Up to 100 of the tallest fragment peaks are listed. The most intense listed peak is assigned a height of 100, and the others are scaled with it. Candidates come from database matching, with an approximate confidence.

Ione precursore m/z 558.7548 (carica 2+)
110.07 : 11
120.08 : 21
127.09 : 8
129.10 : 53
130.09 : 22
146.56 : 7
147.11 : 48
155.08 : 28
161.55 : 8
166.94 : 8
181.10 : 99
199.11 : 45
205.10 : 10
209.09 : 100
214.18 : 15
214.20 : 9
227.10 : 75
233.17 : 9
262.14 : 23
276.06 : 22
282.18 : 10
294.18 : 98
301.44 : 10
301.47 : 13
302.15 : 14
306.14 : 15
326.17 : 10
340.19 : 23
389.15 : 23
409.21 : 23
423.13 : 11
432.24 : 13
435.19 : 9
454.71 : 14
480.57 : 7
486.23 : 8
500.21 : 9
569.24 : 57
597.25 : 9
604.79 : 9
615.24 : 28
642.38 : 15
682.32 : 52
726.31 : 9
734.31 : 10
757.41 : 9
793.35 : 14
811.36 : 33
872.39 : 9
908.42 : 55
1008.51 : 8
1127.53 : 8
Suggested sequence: (-17.03)-QPPELC(+57.02)DFK
ID confidence: firm, 99%
Could also be: none close
Modified residues: cyclisation to pyroglutamate on the N-terminus and carbamidomethylation on C6 | Formula: C50H73N11O16S | Calculated monoisotopic mass: 1115.4957 Da | Precursor error: -0.6 ppm | Bonds covered: 7 of 8 | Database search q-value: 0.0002 | Measured neutral mass: 1115.495 Da
Fragment assignments: 120.08 [F immonium], 129.10 [y1-H2O], 130.09 [y1-NH3], 147.11 [y1], 181.10 [a2], 199.11 [internal PE-CO], 209.09 [b2], 227.10 [internal PE], 276.06 [internal C(+57.02)D], 294.18 [y2], 306.14 [b3], 340.19 [internal PEL], 389.15 [internal LC(+57.02)D], 409.21 [y3], 423.13 [internal C(+57.02)DF], 435.19 [b4], 454.71 [y7++], 569.24 [y4], 615.24 [internal PELC(+57.02)D], 682.32 [y5], 793.35 [y6-H2O], 811.36 [y6], 908.42 [y7]

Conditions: Taxonomy: Sus scrofa domesticus. The proteins had been digested by trypsin. Acquisition details: instrument Q Exactive HF, fragmentation HCD.